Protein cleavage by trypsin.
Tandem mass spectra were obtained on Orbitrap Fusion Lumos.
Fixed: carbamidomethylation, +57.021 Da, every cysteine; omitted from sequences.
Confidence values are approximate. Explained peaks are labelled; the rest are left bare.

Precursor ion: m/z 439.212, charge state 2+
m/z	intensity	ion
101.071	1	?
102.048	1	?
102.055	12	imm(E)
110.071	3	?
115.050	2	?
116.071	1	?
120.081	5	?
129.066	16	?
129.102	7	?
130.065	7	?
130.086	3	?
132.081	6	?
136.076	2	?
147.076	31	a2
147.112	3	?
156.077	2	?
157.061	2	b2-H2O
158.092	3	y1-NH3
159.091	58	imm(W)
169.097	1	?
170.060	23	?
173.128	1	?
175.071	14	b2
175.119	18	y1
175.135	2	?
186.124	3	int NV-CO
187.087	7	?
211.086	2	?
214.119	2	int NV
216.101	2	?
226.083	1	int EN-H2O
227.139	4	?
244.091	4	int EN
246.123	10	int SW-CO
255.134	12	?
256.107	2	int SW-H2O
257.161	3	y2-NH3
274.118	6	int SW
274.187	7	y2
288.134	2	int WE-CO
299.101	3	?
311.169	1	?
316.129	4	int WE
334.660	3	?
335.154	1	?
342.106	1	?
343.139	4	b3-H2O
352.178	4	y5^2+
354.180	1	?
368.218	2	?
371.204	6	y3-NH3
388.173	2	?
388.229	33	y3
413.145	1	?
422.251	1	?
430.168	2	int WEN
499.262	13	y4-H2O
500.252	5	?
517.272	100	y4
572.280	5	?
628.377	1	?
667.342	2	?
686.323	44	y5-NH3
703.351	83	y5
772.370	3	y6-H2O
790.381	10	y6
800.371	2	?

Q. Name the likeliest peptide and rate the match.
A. SSWENVR [0.99]